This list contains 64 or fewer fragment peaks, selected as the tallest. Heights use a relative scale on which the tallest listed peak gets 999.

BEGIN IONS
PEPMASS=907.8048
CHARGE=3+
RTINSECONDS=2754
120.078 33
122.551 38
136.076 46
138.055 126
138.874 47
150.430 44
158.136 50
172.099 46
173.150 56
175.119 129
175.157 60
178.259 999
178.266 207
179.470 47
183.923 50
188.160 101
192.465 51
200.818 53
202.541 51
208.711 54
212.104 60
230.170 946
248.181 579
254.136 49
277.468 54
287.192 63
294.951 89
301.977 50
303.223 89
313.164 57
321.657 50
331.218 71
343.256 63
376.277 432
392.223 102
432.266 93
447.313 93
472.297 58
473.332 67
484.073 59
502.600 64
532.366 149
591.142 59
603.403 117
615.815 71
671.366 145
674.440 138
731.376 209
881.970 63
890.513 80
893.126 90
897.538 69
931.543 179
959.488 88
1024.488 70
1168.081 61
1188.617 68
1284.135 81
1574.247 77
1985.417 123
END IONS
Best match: (tmt)-TTPSDVERDGTSLNESEAAGVK(tmt) (90%)
PTMs: a TMT 6/10/11-plex tag on the N-terminus and a TMT 6/10/11-plex tag on K22
Mass error: +2.0 ppm
Intensity explained: 34%
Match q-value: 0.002
Protein: StAR-related lipid transfer protein 13 (Stard13, A0A9J7JLP2)
Assignments: 376.277 y1, 532.366 y3, 603.403 y4, 674.440 y5, 890.513 y7, 331.218 b1, 432.266 b2, 731.376 b5, 959.488 b7, 615.815 b9++, 1024.488 b17++, 303.223 a1, 230.170 cleaved tag

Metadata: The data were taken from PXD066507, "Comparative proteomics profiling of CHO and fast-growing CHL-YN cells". Sample source (organism): Cricetulus griseus. Conditions of this sample: tmt channels: CHO-K1-IgG cells, CHL-YN-IgG cells, lung tissue (triplicates); fraction: 12. Protein cleavage by trypsin. Tandem mass spectra were obtained on Orbitrap Fusion Lumos by means of HCD fragmentation.